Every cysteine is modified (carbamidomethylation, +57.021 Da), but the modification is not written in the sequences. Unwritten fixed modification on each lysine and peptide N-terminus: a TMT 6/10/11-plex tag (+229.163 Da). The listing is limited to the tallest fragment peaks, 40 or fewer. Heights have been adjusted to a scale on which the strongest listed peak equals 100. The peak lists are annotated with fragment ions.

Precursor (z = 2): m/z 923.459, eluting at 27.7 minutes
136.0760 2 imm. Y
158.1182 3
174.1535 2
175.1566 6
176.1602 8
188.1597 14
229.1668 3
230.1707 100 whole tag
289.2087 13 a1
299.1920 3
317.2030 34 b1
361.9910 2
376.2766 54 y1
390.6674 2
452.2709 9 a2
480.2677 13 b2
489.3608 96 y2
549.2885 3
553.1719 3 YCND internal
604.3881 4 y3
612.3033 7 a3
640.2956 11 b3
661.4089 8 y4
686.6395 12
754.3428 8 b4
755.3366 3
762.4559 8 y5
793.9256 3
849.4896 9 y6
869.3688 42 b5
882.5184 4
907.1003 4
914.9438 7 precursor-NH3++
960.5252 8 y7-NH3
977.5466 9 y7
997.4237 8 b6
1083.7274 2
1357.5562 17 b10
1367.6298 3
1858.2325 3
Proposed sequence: SYCNDQSTGDIK
Estimated confidence: very strong, 99%
Next best: none found
Theoretical neutral mass: 1844.8980 Da
Backbone bonds with an ion: 11 of 11
From protein: Hypoxanthine-guanine phosphoribosyltransferase (Hprt1, P00493)
Measured neutral mass: 1844.903 Da
Order taken from the database: none

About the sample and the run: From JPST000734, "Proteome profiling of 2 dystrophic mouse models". The sample was prepared from Mus musculus. Experimental condition: strain: C57BL/6 background; material: tibialis anterior muscle; health: mixed: healthy and Duchenne muscular dystrophy models; time: 80 weeks of age; multiplexed genotypes: wild type, mdx, mdx52 (3 mice each); fraction: IEF fraction 28. Proteolytic enzyme: trypsin. The peptide ions were fragmented by HCD; the mass spectrometer was Q Exactive.